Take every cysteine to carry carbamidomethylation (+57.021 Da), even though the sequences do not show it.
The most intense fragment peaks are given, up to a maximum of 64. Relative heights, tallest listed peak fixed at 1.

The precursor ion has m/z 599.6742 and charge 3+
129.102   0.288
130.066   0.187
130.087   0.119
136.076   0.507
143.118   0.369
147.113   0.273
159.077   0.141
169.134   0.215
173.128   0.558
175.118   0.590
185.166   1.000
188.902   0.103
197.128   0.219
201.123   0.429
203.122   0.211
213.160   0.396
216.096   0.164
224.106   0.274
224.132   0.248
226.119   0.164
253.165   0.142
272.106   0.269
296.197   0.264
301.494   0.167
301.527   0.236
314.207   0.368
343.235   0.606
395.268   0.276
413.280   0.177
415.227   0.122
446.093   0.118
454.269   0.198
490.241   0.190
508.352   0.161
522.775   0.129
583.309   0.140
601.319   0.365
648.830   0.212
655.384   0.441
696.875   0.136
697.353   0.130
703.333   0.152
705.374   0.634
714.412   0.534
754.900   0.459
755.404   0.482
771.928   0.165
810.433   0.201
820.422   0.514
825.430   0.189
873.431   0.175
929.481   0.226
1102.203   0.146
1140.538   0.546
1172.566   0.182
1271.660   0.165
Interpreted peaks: 147.113 y_1, 343.235 y_3, 601.319 y_5, 714.412 y_6, 929.481 y_8, 1172.566 y_11, 1271.660 y_12, 213.160 b_2, 314.207 b_3, 413.280 b_4, 129.102 y_1-H2O, 130.087 y_1-NH3, 454.269 y_4-H2O, 583.309 y_5-H2O, 825.430 y_7-NH3, 296.197 b_3-H2O, 395.268 b_4-H2O, 508.352 b_5-H2O, 185.166 a_2
Putative IDs: {"LVTVLVGDASQIEEPVK": "99%"}
Modified residues: none
Calculated mass: 1795.9931 Da
Error: +4.2 ppm
Bond coverage: 10 of 16

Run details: The sample was prepared from Streptomyces peucetius subsp. caesius. Cleaved with trypsin. These are HCD spectra acquired on Q Exactive HF.